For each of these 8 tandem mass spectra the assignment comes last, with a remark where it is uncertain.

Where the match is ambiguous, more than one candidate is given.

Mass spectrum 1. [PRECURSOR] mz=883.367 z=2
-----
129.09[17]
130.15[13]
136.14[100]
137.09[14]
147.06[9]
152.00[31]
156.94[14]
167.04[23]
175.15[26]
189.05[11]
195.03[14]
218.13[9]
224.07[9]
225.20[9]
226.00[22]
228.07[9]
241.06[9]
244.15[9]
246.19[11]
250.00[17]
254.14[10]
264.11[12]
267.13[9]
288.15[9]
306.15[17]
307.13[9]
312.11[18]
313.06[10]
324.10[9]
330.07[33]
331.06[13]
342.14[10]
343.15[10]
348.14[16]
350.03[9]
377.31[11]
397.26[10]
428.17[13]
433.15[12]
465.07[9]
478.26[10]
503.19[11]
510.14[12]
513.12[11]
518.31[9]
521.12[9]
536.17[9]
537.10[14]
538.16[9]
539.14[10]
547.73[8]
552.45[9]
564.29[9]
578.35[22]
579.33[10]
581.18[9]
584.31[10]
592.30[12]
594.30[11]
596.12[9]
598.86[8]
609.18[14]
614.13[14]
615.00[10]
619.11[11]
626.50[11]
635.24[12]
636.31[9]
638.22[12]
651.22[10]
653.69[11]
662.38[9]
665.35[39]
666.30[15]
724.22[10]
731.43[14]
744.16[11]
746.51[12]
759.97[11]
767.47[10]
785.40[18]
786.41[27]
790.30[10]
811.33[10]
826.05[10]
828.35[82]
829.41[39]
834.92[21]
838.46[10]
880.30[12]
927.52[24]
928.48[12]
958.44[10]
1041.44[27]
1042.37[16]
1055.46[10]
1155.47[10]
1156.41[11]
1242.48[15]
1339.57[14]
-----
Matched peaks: 136.14 = immonium Y; 175.15 = y1+; 189.05 = b2+; 246.19 = y2+; 377.31 = y3+; 513.12 = b6-H3PO4+; 521.12 = y5+ or y10++; 578.35 = y6+; 579.33 = y6+ isotope; 665.35 = y7+; 666.30 = y7+ isotope; 828.35 = y8+; 829.41 = y8+ isotope; 927.52 = y9+; 928.48 = y9+ isotope; 1041.44 = y10+; 1042.37 = y10+ isotope; 1155.47 = y11+; 1242.48 = y12+; 1339.57 = y13+
Assignment: STAS(ph)PSNNVYSGGSMAR
Confidence in the match: strong
Backbone bonds with an ion: 12 of 16
Stretches of unproven order: S1-T2, A3-S4, G12-S14

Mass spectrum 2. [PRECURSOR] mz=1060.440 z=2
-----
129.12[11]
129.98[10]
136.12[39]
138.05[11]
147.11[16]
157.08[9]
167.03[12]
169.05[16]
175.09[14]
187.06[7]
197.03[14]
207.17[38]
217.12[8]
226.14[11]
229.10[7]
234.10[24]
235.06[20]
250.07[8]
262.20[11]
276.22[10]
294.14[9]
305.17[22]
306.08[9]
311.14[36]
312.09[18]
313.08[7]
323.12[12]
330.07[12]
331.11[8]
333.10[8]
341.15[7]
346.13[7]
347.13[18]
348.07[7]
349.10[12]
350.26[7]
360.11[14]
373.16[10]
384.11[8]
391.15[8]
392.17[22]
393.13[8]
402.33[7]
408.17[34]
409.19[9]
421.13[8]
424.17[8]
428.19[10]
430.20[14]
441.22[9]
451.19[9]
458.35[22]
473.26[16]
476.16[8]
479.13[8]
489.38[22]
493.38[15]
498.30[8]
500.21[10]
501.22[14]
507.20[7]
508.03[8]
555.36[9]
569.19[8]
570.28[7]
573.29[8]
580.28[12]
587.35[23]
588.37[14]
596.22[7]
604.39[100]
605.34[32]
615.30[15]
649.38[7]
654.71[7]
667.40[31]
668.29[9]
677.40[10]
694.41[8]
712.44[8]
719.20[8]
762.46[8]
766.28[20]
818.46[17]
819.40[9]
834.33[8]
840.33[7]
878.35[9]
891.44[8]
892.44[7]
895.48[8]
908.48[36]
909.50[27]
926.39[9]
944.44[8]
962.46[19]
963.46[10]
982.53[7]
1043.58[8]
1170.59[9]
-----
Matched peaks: 129.12 = y1-H2O+; 136.12 = immonium Y; 147.11 = y1+; 207.17 = a2+; 217.12 = b2-H2O+ or y2-NH3+; 234.10 = y2+; 235.06 = b2+; 305.17 = y3+; 349.10 = b3+; 392.17 = y4+; 393.13 = y4+ isotope; 476.16 = y5-NH3+; 493.38 = y5+; 580.28 = y6+; 649.38 = y7-H2O+; 667.40 = y7+; 668.29 = y7+ isotope; 766.28 = y8+; 878.35 = y9-NH3+; 895.48 = y9+; 982.53 = y10+; 1170.59 = y12+
Assignment: SFNYS(ph)PSSSTSEVSSTSASK
Confidence in the match: moderate
Other contenders: SFNYSPS(ph)SSTSEVSSTSASK - very weak; SFNYSPSS(ph)STSEVSSTSASK - very weak
Positional isomers that this scan does not fully resolve.

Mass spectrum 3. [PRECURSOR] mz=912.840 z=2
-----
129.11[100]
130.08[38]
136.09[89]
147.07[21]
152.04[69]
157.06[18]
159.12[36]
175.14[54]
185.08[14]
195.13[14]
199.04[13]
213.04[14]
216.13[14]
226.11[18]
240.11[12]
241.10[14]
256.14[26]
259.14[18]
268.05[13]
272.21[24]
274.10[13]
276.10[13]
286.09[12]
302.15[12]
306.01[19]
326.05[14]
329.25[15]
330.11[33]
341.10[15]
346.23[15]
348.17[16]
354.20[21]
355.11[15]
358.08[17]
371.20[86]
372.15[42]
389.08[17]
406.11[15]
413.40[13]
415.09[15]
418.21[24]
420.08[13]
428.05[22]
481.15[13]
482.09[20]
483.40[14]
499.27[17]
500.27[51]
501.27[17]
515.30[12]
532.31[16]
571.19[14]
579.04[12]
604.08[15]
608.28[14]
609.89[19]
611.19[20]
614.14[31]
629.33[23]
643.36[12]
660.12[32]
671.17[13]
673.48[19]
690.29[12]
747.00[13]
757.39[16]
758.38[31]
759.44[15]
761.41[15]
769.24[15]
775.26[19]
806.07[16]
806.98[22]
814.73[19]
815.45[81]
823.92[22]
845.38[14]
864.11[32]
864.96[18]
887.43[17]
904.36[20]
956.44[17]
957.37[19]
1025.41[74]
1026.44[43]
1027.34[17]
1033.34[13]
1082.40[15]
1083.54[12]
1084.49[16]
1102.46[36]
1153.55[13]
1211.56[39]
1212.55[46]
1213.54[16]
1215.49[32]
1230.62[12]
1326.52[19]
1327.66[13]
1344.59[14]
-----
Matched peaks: nothing assigned
Assignment: no peptide assigned

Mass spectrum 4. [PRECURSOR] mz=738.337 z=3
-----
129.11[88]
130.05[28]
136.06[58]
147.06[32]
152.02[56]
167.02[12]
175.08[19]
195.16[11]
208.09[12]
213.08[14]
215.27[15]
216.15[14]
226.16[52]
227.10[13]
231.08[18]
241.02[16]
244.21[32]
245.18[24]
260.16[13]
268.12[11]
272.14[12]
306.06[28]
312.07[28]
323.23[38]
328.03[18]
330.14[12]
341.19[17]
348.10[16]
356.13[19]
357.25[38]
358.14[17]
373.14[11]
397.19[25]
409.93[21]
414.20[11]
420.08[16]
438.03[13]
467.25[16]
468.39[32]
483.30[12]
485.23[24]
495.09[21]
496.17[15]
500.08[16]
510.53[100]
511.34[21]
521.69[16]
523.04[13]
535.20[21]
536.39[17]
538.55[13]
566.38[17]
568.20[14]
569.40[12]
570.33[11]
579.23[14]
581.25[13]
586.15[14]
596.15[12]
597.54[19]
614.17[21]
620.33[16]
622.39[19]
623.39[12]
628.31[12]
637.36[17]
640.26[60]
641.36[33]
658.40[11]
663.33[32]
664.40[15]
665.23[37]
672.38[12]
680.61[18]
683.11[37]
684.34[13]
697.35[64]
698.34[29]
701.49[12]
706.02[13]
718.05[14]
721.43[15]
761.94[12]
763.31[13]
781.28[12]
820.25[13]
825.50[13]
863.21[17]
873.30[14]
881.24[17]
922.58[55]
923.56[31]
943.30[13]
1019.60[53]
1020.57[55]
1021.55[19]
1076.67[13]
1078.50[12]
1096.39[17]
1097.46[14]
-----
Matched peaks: 129.11 = y1-H2O+; 147.06 = y1+; 231.08 = a2+; 260.16 = y2+; 356.13 = b3-H2O+; 357.25 = y3+; 467.25 = y4-H2O+; 485.23 = y4+; 510.53 = y9++; 586.15 = a5+; 596.15 = b5-H2O+; 614.17 = b5+; 683.11 = b6-H3PO4+; 697.35 = y6+; 698.34 = y6+ isotope; 706.02 = prec-H3PO4+++; 781.28 = b6+; 825.50 = y7+; 922.58 = y8+; 923.56 = y8+ isotope; 1019.60 = y9+; 1096.39 = b10-H3PO4+; 1097.46 = b10-H3PO4+ isotope
Assignment: EEDCHS(ph)PTSKPPKPDQPLK
Confidence in the match: weak
Other contenders: EEDCHSPTS(ph)KPPKPDQPLK - weak; EEDCHSPT(ph)SKPPKPDQPLK - very weak
Positional isomers that this scan does not fully resolve.

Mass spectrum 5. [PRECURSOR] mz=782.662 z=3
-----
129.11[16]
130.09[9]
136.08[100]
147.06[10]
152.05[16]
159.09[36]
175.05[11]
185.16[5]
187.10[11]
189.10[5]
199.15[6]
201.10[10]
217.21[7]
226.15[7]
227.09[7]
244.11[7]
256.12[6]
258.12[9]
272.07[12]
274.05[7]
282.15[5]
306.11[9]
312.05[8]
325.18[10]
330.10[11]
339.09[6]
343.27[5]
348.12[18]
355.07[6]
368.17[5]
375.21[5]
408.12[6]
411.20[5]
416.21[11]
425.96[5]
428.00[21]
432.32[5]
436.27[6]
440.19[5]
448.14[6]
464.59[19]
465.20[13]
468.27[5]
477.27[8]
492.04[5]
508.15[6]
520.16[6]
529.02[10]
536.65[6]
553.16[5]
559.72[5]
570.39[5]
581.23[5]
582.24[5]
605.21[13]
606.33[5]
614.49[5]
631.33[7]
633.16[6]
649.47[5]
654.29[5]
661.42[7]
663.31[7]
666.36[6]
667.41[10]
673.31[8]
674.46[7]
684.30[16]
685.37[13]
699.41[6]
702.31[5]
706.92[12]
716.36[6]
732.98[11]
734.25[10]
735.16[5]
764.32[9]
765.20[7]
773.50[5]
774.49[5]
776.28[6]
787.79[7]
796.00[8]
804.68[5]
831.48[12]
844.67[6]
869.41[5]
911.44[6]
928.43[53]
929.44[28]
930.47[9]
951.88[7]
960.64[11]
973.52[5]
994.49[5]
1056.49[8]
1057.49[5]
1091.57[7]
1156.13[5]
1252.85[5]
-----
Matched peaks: nothing assigned
Assignment: not identified

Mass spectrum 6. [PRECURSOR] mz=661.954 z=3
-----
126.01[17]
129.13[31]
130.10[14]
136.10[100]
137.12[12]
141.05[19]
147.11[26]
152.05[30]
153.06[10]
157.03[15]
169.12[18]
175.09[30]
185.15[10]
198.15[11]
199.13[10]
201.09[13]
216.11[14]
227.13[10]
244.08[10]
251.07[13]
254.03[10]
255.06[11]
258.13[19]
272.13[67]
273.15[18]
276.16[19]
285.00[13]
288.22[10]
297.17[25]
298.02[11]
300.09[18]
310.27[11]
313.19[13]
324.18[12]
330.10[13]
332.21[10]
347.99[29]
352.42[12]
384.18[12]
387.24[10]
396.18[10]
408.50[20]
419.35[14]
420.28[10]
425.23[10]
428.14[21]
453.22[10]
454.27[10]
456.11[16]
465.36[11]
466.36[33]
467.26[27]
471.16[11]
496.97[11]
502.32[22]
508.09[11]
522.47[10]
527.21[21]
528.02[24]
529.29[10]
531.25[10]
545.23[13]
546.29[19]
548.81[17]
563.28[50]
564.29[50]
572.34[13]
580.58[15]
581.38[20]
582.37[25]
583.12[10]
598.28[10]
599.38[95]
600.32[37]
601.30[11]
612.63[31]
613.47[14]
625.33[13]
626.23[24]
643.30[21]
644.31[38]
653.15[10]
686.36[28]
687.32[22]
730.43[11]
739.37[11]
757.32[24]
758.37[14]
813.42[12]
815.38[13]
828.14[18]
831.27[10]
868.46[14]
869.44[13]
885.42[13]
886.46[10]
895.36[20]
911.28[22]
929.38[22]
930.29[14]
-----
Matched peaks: nothing assigned
Assignment: no confident match

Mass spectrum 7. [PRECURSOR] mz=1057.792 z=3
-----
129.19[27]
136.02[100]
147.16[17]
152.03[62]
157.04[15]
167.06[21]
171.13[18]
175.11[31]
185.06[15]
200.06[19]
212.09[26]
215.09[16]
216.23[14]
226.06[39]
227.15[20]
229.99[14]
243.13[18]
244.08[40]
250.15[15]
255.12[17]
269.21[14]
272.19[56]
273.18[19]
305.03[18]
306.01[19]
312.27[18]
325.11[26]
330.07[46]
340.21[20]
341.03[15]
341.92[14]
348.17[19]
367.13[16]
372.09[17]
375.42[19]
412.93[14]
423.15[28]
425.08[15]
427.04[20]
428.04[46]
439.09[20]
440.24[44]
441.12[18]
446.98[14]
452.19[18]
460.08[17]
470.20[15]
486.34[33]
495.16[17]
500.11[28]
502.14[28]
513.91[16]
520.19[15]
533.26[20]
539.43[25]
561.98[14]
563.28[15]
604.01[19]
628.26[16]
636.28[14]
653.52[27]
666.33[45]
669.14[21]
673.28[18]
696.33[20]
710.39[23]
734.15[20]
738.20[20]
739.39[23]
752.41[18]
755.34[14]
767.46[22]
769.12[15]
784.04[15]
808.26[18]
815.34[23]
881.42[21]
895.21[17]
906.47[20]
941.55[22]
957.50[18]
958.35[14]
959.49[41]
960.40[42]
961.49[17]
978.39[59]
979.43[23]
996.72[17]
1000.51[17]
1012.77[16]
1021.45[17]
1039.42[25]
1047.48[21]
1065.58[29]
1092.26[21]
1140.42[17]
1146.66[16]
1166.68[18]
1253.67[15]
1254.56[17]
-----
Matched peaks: nothing assigned
Assignment: no confident match

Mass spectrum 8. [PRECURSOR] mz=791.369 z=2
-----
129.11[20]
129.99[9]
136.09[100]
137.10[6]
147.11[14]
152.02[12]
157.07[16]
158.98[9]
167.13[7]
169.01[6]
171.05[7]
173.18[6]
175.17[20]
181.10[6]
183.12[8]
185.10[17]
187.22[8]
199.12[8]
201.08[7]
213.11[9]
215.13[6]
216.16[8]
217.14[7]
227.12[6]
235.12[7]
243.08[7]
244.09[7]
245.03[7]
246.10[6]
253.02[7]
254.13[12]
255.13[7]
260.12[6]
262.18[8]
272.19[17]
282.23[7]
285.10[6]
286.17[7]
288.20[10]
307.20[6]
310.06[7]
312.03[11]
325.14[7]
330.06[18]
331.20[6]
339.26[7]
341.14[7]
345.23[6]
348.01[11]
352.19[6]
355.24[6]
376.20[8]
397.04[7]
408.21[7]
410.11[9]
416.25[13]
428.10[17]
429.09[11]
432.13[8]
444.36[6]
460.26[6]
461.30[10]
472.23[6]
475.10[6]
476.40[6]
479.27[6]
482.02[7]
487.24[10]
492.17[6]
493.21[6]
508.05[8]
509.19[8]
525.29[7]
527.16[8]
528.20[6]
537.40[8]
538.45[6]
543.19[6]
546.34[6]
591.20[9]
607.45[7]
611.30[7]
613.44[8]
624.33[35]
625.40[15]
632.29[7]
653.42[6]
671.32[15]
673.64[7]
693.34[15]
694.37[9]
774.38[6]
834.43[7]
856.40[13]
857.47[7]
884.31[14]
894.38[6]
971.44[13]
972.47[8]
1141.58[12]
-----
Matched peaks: 136.09 = immonium Y; 157.07 = a2+ or y1-H2O+; 167.13 = b2-H2O+; 175.17 = y1+; 185.10 = b2+; 254.13 = b3-H2O+ or y2-H2O+; 272.19 = y2+ or b3+; 527.16 = y5+; 624.33 = y6+; 625.40 = y6+ isotope; 693.34 = y7-H3PO4+; 856.40 = y8-H3PO4+; 857.47 = y8-H3PO4+ isotope; 971.44 = y9-H3PO4+; 972.47 = y9-H3PO4+ isotope; 1141.58 = y11-H3PO4+ or b12-H3PO4+
Assignment: ALSAGLDYS(ph)PPSAPR
Confidence in the match: strong
Other contenders: ALS(ph)AGLDYSPPSAPR - very weak
Positional isomers that this scan does not fully resolve.
Backbone bonds with an ion: 4 of 14
Stretches of unproven order: A1-L2, S3-S9, P11-P14

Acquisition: The biological source of the sample is Mus musculus. Instrument | Orbitrap Fusion Lumos. Fragment tolerance: 0.5 m/z.